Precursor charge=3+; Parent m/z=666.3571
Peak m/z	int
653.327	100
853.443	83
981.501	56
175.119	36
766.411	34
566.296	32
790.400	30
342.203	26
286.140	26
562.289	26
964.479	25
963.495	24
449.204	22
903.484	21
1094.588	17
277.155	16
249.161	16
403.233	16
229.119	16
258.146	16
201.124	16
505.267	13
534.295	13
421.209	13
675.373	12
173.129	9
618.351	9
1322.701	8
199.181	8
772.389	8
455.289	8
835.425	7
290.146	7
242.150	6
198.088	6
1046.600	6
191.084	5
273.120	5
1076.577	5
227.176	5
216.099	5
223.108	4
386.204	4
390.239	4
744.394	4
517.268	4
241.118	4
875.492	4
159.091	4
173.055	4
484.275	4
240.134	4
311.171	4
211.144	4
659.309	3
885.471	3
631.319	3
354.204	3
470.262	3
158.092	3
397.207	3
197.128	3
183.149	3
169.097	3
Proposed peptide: N(deam)GIYIIDLLQSLSYIDR
Reliability: 98%
Chemical formula: C91H145N21O29; Precursor error: -1.1 ppm; Bond coverage: 15 of 16; From protein: Small ribosomal subunit protein uS2 (rpsB, A0ABY3Z2H7); Observed mass: 1996.049 Da; Stretches of unproven order: N1-G2
Annotated peaks:
y_1-NH3 158.092
b_2 173.055
internal SL-CO 173.129
y_1 175.119
internal QS-H2O 198.088
internal II-CO 199.181
internal SL 201.124
internal QS 216.099
internal II 227.176
internal ID 229.119
internal LQ 242.150
internal IY-CO 249.161
a_3 258.146
y_2-NH3 273.120
internal IY 277.155
b_3 286.140
y_2 290.146
internal IID 342.203
y_3-NH3 386.204
internal IYI 390.239
y_3 403.233
a_4 421.209
b_4 449.204
internal IIDL 455.289
internal DLLQ 470.262
internal YIID 505.267
a_5 534.295
b_5 562.289
y_4 566.296
y_5 653.327
b_6 675.373
y_6 766.411
b_7-H2O 772.389
b_7 790.400
y_7-H2O 835.425
y_7 853.443
a_8 875.492
b_8-H2O 885.471
b_8 903.484
y_8-H2O 963.495
y_8-NH3 964.479
y_8 981.501
y_9-H2O 1076.577
y_9 1094.588
y_11 1322.701

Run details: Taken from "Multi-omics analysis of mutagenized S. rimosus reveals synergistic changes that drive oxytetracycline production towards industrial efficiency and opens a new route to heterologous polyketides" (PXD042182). Material from Streptomyces rimosus subsp. rimosus was analysed. Sample conditions: material: cells. Proteins were proteolysed with trypsin. The spectra were recorded on Q Exactive HF. Peaks come from MaxQuant's processed lists, in which most multiply charged fragments are given as 1+.